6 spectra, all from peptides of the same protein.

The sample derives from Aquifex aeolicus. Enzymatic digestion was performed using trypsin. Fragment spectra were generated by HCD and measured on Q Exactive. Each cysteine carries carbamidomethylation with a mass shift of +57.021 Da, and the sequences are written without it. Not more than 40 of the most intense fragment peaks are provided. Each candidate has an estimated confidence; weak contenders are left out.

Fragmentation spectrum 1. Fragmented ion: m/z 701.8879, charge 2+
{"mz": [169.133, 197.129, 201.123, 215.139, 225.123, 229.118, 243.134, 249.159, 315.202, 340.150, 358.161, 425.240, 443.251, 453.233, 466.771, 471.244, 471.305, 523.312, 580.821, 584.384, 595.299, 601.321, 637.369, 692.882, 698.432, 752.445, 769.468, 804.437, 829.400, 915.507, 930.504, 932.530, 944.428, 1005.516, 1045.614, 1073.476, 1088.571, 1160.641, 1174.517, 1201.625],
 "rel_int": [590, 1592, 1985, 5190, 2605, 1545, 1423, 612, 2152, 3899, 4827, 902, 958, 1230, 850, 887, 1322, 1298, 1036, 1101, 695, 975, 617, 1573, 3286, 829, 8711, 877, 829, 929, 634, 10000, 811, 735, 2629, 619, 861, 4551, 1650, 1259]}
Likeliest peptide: ELDLYANLRPAK
Estimated confidence: 99%
Also possible: -
Identified fragments:
201.12 y2-NH3
215.14 a2
225.12 b2-H2O
229.12 LD internal
243.13 b2
315.20 y3
340.15 b3-H2O
358.16 b3
443.25 a4
453.23 b4-H2O
466.77 y8++
471.24 b4
471.31 y4
523.31 y9++
580.82 y10++
584.38 y5
637.37 y11++
692.88 prec-H2O++
698.43 y6
752.45 y7-NH3
769.47 y7
915.51 y8-NH3
932.53 y8
1045.61 y9
1088.57 b9
1160.64 y10

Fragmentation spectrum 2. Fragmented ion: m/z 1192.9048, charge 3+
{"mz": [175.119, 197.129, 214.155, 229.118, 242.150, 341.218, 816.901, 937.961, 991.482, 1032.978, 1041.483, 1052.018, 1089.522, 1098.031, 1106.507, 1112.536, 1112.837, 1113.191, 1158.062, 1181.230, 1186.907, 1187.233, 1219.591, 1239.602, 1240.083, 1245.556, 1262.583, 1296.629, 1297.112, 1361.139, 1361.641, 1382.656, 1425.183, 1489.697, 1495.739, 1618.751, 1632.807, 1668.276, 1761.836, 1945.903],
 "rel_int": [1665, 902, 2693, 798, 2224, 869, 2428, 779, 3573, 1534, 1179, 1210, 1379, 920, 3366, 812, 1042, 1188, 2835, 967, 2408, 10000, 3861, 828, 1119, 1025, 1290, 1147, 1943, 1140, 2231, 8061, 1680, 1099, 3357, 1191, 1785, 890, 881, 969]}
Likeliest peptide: QIVEEEKENYPDVELEHLYIDNCAMQLVR
Estimated confidence: 99%
Also possible: -
Identified fragments:
175.12 y1
214.16 a2
229.12 VE internal
242.15 b2
341.22 b3
816.90 y13++
937.96 y15++
991.48 y8
1032.98 b17-NH3++
1041.48 b17++
1052.02 y17++
1089.52 b18-NH3++
1098.03 b18++
1106.51 y9
1158.06 y19++
1186.91 prec-H2O+++
1187.23 prec-NH3+++
1219.59 y10
1239.60 y20++
1245.56 b10-NH3
1262.58 b10
1296.63 y21++
1361.14 y22++
1361.64 y22++ 13C
1382.66 y11
1425.18 y23++
1489.70 y24++
1495.74 y12
1618.75 y26++
1632.81 y13
1668.28 y27++
1761.84 y14

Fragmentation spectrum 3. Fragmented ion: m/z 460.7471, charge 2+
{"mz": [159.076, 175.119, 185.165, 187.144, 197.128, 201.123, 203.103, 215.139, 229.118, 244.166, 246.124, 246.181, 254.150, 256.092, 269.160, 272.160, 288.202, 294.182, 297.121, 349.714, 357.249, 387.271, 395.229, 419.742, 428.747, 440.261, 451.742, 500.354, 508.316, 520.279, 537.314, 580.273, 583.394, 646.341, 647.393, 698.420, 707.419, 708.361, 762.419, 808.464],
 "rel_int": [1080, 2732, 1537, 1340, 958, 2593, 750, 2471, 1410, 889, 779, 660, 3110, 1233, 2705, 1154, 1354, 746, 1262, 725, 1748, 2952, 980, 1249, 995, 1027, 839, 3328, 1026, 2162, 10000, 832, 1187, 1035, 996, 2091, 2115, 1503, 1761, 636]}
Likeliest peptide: GTDM[Oxidation]IVIR
Estimated confidence: 99%
Also possible: -
Identified fragments:
159.08 b2
175.12 y1
256.09 b3-H2O
288.20 y2
387.27 y3
428.75 prec-CH4SO++
451.74 prec-H2O++
500.35 y4
583.39 y5-CH4SO
647.39 y5
698.42 y6-CH4SO
762.42 y6

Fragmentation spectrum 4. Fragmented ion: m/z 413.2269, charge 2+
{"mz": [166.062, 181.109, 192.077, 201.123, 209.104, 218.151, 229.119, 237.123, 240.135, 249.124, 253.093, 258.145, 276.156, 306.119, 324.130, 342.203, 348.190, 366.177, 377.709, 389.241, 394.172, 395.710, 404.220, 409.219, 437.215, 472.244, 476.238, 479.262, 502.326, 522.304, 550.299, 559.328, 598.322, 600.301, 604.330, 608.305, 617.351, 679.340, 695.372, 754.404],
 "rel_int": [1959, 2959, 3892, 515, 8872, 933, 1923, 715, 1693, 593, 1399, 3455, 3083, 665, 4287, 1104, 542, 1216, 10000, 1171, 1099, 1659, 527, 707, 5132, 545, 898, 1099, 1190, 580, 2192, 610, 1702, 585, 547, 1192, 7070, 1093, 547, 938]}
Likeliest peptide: AHDLIEK
Estimated confidence: 99%
Also possible: -
Identified fragments:
181.11 a2
201.12 DL-CO internal
209.10 b2
229.12 DL internal
253.09 HD internal
258.15 y2-H2O
276.16 y2
306.12 b3-H2O
324.13 b3
342.20 DLI internal
366.18 HDL internal
377.71 y6++
389.24 y3
404.22 prec-H2O++
409.22 a4
437.22 b4
479.26 HDLI internal
502.33 y4
522.30 a5
550.30 b5
617.35 y5
679.34 b6
754.40 y6

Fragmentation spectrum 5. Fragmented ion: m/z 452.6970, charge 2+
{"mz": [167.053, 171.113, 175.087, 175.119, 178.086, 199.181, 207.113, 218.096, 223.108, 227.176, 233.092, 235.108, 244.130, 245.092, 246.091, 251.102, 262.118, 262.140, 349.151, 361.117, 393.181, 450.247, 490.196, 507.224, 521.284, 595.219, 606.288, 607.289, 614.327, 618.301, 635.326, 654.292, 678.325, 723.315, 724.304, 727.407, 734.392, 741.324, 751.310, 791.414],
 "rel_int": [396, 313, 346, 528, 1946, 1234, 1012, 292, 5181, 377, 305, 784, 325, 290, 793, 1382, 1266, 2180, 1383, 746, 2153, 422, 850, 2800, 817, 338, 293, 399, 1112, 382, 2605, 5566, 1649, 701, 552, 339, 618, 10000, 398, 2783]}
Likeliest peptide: YSFNMDK
Estimated confidence: 99%
Also possible: -
Identified fragments:
207.11 SF-CO internal
218.10 NM-CO internal
223.11 a2
233.09 b2-H2O
235.11 SF internal
244.13 y2-H2O
246.09 NM internal
251.10 b2
262.12 FN internal
262.14 y2
349.15 SFN internal
361.12 NMD internal
393.18 y3
490.20 y4-NH3
507.22 y4
654.29 y5
723.32 y6-H2O
724.30 y6-NH3
741.32 y6

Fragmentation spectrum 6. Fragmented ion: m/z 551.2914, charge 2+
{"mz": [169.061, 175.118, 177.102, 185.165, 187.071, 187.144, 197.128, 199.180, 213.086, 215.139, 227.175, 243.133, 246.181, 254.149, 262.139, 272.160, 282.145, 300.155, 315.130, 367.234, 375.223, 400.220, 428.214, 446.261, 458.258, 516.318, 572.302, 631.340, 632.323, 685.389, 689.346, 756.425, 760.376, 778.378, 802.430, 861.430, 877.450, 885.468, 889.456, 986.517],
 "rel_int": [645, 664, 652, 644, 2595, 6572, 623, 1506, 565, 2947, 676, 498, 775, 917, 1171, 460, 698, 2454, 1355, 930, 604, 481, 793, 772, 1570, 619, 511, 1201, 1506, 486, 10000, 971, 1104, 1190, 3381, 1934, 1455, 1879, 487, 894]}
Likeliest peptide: EGLIGGEAIDK
Estimated confidence: 99%
Also possible: -
Identified fragments:
169.06 b2-H2O
187.07 b2
199.18 LI-CO internal
227.18 LI internal
262.14 y2
272.16 a3
282.15 b3-H2O
300.16 b3
315.13 GGEA internal
375.22 y3
446.26 y4
458.26 y9++
632.32 y6
689.35 y7
802.43 y8
Probably mixed in: TLEALNPDVK (2+), giving b2 215.14, y2 246.18, y5 572.30, y6 685.39, y7 756.43, y8 885.47

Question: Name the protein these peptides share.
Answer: 3-isopropylmalate dehydrogenase (leuB, O66607).

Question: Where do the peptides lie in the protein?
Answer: EGLIGGEAIDK (41-51), ELDLYANLRPAK (99-110), GTDMIVIR (128-135), QIVEEEKENYPDVELEHLYIDNCAMQLVR (204-232), YSFNMDK (307-313), AHDLIEK (314-320).

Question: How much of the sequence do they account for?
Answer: 74 of 364 residues (20%).